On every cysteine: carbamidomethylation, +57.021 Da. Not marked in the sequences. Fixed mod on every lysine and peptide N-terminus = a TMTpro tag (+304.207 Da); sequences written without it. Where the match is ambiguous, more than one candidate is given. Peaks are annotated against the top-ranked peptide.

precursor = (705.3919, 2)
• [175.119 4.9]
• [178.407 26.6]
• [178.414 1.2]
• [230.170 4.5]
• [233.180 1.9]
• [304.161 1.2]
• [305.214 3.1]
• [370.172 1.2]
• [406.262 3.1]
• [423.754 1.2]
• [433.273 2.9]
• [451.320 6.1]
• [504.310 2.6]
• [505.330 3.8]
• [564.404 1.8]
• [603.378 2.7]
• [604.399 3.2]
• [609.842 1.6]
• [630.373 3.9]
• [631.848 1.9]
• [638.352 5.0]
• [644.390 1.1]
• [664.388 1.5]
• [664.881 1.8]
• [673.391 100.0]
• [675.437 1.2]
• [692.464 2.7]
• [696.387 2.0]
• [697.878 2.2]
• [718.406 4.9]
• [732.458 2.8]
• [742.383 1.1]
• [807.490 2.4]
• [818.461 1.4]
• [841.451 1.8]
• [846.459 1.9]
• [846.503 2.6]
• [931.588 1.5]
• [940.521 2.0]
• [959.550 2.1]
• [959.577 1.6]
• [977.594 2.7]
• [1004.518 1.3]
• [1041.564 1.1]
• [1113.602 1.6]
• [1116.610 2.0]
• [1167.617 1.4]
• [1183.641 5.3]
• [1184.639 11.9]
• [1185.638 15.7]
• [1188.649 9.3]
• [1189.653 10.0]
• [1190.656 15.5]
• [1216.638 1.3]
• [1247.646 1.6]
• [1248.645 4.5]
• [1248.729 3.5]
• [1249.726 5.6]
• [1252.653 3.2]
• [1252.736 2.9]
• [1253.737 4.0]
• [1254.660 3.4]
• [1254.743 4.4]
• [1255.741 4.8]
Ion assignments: 175.119 (y1); 304.161 (y2); 305.214 (intact tag); 406.262 (b1); 505.330 (b2); 604.399 (b3); 673.391 (precursor-CH4SO++); 696.387 (precursor-H2O++); 732.458 (b4); 742.383 (y6-CH4SO); 841.451 (y7-CH4SO); 846.503 (b5); 931.588 (a6); 940.521 (y8-CH4SO); 959.577 (b6); 1004.518 (y8)
Candidate sequences:
- TVVQNLM[Oxidation]ER (probable, 90%)
Modifications: oxidation on M7
Monoisotopic mass: 1408.7669 Da
Intensity explained: 40%
Cleavages seen: 8 of 8
Protein: Hydroxymethylglutaryl-CoA synthase, cytoplasmic (HMGCS1, Q01581)
Position in protein: 71-79
Taxon: Homo sapiens
Measured neutral mass: 1408.769 Da

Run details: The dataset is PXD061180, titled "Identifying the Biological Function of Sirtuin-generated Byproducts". Sampled organism(s): Homo sapiens. Sample conditions: strain: HCT116; material: cell lysate; extract: soluble fraction after 48-58 °C heat gradient; multiplexed treatments: water control, O-acetyl-ADP-ribose, ADP-ribose, nicotinamide, NAD, AMP (1 mM each). Digestion protease: trypsin. These are HCD spectra acquired on Orbitrap Fusion Lumos.